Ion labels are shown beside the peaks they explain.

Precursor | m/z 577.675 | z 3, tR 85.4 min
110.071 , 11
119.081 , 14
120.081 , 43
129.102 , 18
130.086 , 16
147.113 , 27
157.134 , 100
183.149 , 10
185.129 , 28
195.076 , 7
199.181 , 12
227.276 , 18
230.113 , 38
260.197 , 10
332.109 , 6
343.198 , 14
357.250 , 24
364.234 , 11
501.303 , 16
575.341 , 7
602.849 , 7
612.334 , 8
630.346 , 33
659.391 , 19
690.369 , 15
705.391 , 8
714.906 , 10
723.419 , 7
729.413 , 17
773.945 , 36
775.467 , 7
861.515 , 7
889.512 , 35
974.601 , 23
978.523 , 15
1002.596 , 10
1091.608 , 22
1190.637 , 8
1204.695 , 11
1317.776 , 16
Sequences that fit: no reliable match
Measured neutral mass: 1730.003 Da

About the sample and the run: Digestion protease: trypsin. How were the ions fragmented? By HCD.